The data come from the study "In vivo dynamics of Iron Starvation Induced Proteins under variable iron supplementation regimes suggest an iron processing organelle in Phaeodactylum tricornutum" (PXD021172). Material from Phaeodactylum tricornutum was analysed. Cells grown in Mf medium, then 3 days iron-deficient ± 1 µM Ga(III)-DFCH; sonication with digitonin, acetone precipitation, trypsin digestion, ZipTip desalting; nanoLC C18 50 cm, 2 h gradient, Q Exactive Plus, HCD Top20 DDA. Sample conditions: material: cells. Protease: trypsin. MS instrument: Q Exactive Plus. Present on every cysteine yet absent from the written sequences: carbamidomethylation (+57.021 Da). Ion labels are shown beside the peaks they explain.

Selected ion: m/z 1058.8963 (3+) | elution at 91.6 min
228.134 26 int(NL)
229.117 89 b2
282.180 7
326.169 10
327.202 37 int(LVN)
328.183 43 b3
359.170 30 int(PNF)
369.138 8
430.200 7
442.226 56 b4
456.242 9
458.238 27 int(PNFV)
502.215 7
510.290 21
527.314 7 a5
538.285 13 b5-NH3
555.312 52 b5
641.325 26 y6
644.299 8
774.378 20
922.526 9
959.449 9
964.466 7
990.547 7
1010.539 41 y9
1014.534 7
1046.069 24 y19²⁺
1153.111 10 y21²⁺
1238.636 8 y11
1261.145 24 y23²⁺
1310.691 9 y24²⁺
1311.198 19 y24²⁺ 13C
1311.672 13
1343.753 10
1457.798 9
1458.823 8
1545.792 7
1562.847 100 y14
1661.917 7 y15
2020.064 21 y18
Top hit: DLVNLVTDVDAPNFVPVKDILQQHGLLDS
Estimated confidence: probable
Close rivals: -
Elemental formula: C142H228N36O46
Matched intensity: 78%
Backbone bonds with an ion: 13 of 28
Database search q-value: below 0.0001
From protein: Tubulin--tyrosine ligase (PHATRDRAFT_43081, B7FQK0)
Organism: Phaeodactylum tricornutum
Measured neutral mass: 3173.667 Da
Order taken from the database: D1-L2, T7-D8, V9-D10, P12-F14, P16-K18, D19-I20, L21-Q23, H24-S29